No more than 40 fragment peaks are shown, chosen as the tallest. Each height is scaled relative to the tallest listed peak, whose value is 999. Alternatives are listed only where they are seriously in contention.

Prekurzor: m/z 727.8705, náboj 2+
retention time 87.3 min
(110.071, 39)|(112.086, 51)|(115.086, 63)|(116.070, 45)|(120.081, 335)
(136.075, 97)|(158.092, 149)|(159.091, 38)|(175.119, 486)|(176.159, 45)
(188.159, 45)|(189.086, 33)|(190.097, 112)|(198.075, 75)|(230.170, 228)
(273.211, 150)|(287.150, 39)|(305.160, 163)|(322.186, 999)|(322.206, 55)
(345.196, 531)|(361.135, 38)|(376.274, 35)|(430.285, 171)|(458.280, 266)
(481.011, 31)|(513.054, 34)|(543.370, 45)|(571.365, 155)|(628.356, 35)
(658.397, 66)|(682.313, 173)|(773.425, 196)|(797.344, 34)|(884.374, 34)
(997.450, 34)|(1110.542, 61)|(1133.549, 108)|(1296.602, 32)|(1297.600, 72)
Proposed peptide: [TMT6plex]-DIISDTSGDFR (confidence 99%)
Molecular formula: C59[13C]4H100N15[15N]O23; Error: +0.9 ppm; Backbone bonds with an ion: 7 of 10; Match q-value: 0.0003; Observed mass: 1453.726 Da; Order not shown by the fragments: T6-D9
Peak assignments:
mz,ion
112.09,imm(R-NH3)
120.08,imm(F)
158.09,y1-NH3
175.12,y1
189.09,internal-TS
230.17,tag ion
305.16,y2-NH3
322.19,y2
345.20,b1
361.14,internal-DTSG
430.29,a2
458.28,b2
543.37,a3
571.37,b3
658.40,b4
682.31,y6
773.43,b5
797.34,y7
884.37,y8
997.45,y9
1110.54,y10
1133.55,b9

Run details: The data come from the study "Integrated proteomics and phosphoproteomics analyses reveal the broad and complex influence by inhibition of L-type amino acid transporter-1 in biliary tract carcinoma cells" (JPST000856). The sample was sourced from Homo sapiens. Recorded for this sample: strain: KKU-213; material: biliary tract cancer cells; extract: whole proteome. Digestion: trypsin. The measurements were made on Q Exactive.